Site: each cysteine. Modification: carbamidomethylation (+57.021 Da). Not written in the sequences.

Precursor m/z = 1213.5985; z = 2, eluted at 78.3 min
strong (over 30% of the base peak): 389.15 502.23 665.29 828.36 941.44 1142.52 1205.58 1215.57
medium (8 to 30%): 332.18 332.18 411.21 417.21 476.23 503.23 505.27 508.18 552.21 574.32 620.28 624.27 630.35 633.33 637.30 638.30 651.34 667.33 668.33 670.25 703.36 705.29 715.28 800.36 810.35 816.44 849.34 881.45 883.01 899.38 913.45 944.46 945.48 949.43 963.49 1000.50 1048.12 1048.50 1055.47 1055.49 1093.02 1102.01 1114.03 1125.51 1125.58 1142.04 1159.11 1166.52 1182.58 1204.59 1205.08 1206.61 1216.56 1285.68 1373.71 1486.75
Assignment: LCDLYYINSPELELEELNAK [confident, 99%]
Modifications: only the fixed ones | Molecular formula: C108H168N24O37S | Theoretical neutral mass: 2425.1723 Da | Mass error: +4.2 ppm | Explained intensity: 46% | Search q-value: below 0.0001 | Residues whose order the peaks leave open: L1-D3, P10-L12, E16-K20
Peak identities: {"665.29": "b5", "941.44": "b7", "828.36": "b6", "1142.52": "b9", "389.15": "b3", "502.23": "b4", "552.21": "internal CDLY", "1204.59": "parent-H2O²⁺", "1205.08": "parent-NH3²⁺", "703.36": "y6", "574.32": "y5", "945.48": "y8", "1055.49": "b8", "881.45": "y15²⁺", "816.44": "y7", "810.35": "b6-H2O", "800.36": "a6", "913.45": "a7", "637.30": "a5"}

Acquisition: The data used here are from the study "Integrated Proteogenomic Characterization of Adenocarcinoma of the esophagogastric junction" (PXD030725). Derived from Homo sapiens. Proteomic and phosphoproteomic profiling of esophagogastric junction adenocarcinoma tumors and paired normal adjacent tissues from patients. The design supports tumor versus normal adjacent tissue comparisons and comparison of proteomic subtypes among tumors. Experimental condition: material: esophagogastric junction tissue. Protease: trypsin. Which instrument? autoflex.